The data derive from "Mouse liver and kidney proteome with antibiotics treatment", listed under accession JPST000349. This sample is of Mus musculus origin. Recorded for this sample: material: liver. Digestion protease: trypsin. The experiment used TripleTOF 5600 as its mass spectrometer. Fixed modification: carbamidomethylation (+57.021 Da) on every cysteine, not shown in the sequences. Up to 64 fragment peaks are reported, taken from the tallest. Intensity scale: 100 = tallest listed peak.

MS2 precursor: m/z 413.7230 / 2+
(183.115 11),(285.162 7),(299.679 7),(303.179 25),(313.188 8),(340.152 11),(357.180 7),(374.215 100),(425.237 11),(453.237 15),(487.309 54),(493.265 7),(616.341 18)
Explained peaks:
a2: 183.115
y2: 303.179
int IAQ: 313.188
b3: 340.152
y3: 374.215
b4: 453.237
y5: 616.341
Ranked matches: {"[-17.0265]-QVEIAQR": 0.99}
Modified residues: cyclisation to pyroglutamate on the N-terminus
Theoretical neutral mass: 825.4345 Da
Mass error: -3.6 ppm
Matched intensity: 67%
Backbone bonds with an ion: 4 of 6
Source protein: Argininosuccinate synthase (Ass1, P16460)
Organism: Mus musculus
Measured neutral mass: 825.431 Da